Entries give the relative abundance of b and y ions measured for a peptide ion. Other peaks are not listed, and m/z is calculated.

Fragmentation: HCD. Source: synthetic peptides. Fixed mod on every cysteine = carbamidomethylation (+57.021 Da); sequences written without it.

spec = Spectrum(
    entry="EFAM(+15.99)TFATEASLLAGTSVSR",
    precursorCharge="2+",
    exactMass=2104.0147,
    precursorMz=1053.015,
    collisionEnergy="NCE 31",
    masses=np.array([175.12, 262.15, 277.12, 348.16, 448.25, 495.19, 549.30, 596.24, 606.32, 677.36, 790.44, 903.53, 990.56, 1061.59, 1190.64, 1291.69, 1362.72, 1509.79, 1610.84]),
    heights=np.array([1617, 1471, 1471, 2059, 1765, 883, 1765, 735, 6323, 7646, 6177, 2942, 6470, 7939, 5439, 10000, 8237, 3823, 3088]),
    ann=["y1", "y2", "b2", "b3", "y4", "b4", "y5", "b5", "y6", "y7", "y8", "y9", "y10", "y11", "y12", "y13", "y14", "y15", "y16"]
)

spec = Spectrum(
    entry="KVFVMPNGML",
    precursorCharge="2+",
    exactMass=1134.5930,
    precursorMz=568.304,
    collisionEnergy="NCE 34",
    masses=np.array([132.10, 228.17, 263.14, 303.18, 320.16, 351.70, 375.24, 408.73, 434.21, 437.24, 474.31, 531.26, 605.35, 662.30, 702.40, 816.44, 873.47, 1004.51]),
    heights=np.array([10000, 1000, 2500, 200, 300, 600, 1300, 1200, 200, 3799, 3799, 5801, 9399, 2400, 400, 600, 9102, 2000]),
    ann=["y1", "b2", "y2", "b5²⁺", "y3", "b6²⁺", "b3", "b7²⁺", "y4", "b8²⁺", "b4", "y5", "b5", "y6", "b6", "b7", "b8", "b9"]
)

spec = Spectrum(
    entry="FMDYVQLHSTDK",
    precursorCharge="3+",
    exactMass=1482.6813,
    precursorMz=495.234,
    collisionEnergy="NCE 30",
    masses=np.array([147.11, 262.14, 294.14, 350.68, 363.19, 394.14, 414.71, 450.22, 464.25, 545.78, 587.28, 603.29, 668.81, 700.36, 828.42, 927.49, 1090.55, 1205.58]),
    heights=np.array([2739, 1233, 411, 274, 1506, 1644, 959, 5479, 5068, 5205, 7671, 10000, 3289, 7124, 9453, 6025, 1096, 548]),
    ann=["y1", "y2", "y5²⁺", "y6²⁺", "y3", "b3", "y7²⁺", "y4", "y8²⁺", "y9²⁺", "y5", "y10²⁺", "y11²⁺", "y6", "y7", "y8", "y9", "y10"]
)

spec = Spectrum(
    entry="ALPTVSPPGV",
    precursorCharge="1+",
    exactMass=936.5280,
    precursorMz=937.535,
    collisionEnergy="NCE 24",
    masses=np.array([272.16, 369.21, 456.25, 482.30, 555.31, 569.33, 666.38, 753.41, 820.46]),
    heights=np.array([200, 10000, 2700, 300, 200, 900, 400, 2000, 100]),
    ann=["y3", "y4", "y5", "b5", "y6", "b6", "b7", "y8", "b9"]
)

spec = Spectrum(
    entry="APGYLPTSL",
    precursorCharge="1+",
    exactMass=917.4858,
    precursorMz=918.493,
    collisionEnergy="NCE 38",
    masses=np.array([132.10, 169.10, 219.13, 226.12, 320.18, 389.18, 417.23, 502.27, 530.32, 847.46]),
    heights=np.array([600, 4099, 3501, 10000, 2500, 7700, 8101, 1801, 1100, 100]),
    ann=["y1", "b2", "y2", "b3", "y3", "b4", "y4", "b5", "y5", "y8"]
)

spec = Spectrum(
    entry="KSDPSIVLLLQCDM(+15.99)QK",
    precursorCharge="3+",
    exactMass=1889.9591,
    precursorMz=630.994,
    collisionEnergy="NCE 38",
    masses=np.array([147.11, 216.13, 275.17, 331.16, 364.20, 420.74, 422.21, 515.25, 537.23, 628.33, 697.26, 727.40, 825.32, 840.48, 938.41, 953.57, 1051.49]),
    heights=np.array([3376, 500, 1250, 3376, 875, 375, 2375, 2126, 1500, 9628, 3626, 10000, 2001, 6001, 1500, 1751, 625]),
    ann=["y1", "b2", "y2", "b3", "b7²⁺", "b8²⁺", "y3", "b5", "y4", "b6", "y5", "b7", "y6", "b8", "y7", "b9", "y8"]
)

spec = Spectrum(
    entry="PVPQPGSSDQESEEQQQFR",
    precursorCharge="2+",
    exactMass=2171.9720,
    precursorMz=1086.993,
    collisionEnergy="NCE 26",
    masses=np.array([422.24, 876.38, 988.93, 1038.47, 1051.48, 1308.58, 1751.75]),
    heights=np.array([400, 2100, 10000, 200, 100, 200, 300]),
    ann=["b4", "y15²⁺", "y17²⁺", "y18²⁺", "y8", "y10", "y15"]
)

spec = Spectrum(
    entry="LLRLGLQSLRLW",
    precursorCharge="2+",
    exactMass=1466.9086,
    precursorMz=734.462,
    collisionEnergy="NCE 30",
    masses=np.array([205.10, 227.18, 318.18, 383.28, 441.28, 474.28, 496.36, 575.87, 587.37, 621.38, 632.42, 666.47, 674.40, 677.92, 794.52, 802.46, 881.56, 915.54, 972.56, 994.64, 1085.65]),
    heights=np.array([7402, 1700, 2900, 3799, 600, 1000, 600, 10000, 600, 1000, 3999, 800, 1600, 700, 1200, 1300, 800, 400, 2800, 1000, 3799]),
    ann=["y1", "b2", "y2", "b3", "b8²⁺", "y3", "b4", "b10²⁺", "y4", "y10²⁺", "b11²⁺", "b6", "y5", "y11²⁺", "b7", "y6", "b8", "y7", "y8", "b9", "y9"]
)

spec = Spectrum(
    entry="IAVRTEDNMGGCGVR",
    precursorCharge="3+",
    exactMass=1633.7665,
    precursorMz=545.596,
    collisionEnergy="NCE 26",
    masses=np.array([175.12, 185.13, 246.12, 274.63, 303.14, 331.21, 368.67, 393.21, 450.23, 491.24, 515.75, 548.26, 572.77, 605.28, 676.30, 725.83, 736.32, 761.35, 785.42, 850.37, 899.46, 1030.50, 1087.52]),
    heights=np.array([500, 1300, 500, 200, 400, 1000, 600, 100, 1300, 900, 500, 2400, 100, 10000, 300, 3799, 1000, 3401, 1100, 400, 5498, 300, 100]),
    ann=["y1", "b2", "y4²⁺", "y5²⁺", "y6²⁺", "y3", "y7²⁺", "b7²⁺", "b8²⁺", "y4", "b9²⁺", "y5", "b11²⁺", "y6", "y12²⁺", "y13²⁺", "y7", "y14²⁺", "b7", "y8", "b8", "b9", "b10"]
)

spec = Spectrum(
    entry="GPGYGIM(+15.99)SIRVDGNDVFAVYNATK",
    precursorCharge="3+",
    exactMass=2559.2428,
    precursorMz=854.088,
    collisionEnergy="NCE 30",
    masses=np.array([147.11, 155.08, 212.10, 248.16, 319.20, 375.17, 432.19, 433.24, 545.27, 596.30, 631.81, 695.37, 766.41, 774.86, 913.48, 934.98, 1008.50, 1012.55, 1065.04, 1093.55, 1203.59]),
    heights=np.array([1364, 8184, 10000, 4546, 4092, 2727, 909, 4546, 1364, 7729, 1364, 4092, 5908, 1364, 6816, 1364, 4546, 3181, 2727, 6816, 1364]),
    ann=["y1", "b2", "b3", "y2", "y3", "b4", "b5", "y4", "b6", "y5", "b12²⁺", "y6", "y7", "b15²⁺", "y8", "y17²⁺", "y18²⁺", "y9", "y19²⁺", "y20²⁺", "y22²⁺"]
)

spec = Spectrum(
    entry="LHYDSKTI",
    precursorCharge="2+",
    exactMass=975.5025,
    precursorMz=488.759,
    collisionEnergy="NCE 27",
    masses=np.array([132.10, 233.15, 251.15, 361.24, 363.69, 372.69, 414.21, 423.21, 432.22, 448.28, 529.24, 563.30, 616.27, 726.37, 744.37, 845.42, 863.43]),
    heights=np.array([900, 3401, 10000, 400, 200, 200, 3999, 3301, 9600, 1500, 1500, 1000, 1000, 7300, 2800, 500, 800]),
    ann=["y1", "y2", "b2", "y3", "y6²⁺", "b6²⁺", "b3", "b7²⁺", "y7²⁺", "y4", "b4", "y5", "b5", "y6", "b6", "b7", "y7"]
)